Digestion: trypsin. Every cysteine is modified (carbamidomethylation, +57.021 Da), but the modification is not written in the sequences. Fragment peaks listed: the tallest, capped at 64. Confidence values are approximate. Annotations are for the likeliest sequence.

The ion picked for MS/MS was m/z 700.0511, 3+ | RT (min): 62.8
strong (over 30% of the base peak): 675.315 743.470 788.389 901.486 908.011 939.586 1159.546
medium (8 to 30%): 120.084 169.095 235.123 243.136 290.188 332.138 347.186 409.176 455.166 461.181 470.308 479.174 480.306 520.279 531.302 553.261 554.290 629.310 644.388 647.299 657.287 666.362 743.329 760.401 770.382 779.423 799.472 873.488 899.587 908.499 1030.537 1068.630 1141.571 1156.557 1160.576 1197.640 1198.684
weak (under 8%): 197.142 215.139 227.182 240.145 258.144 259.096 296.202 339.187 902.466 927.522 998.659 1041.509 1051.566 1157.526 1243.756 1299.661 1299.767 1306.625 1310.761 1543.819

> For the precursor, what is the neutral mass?
M = (m/z − 1.00728) × 3 = 2097.131 Da.

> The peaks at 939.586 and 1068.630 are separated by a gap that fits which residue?
The spacing of 129.044 matches glutamate (E), whose residue mass is 129.043.

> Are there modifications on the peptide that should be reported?
No, nothing to report.

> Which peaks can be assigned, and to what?
y9 at 939.59; b7 at 788.39; b6 at 675.32; b10 at 1159.55; b8 at 901.49; y7 at 743.47; b7-H2O at 770.38; b2 at 235.12; y6 at 644.39; int LE at 243.14; a7 at 760.40; y10 at 1068.63; b9 at 1030.54; b6-H2O at 657.29; b10-H2O at 1141.57; y3 at 347.19; b4-H2O at 461.18; b3-H2O at 332.14; a8 at 873.49; int LE-CO at 215.14; y2-H2O at 258.14; y12 at 1310.76

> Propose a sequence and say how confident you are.
HPDEPVLLEEPVVLALAEK
Probability: 99%

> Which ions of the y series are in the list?
y3, y6, y7, y9, y10 and y12.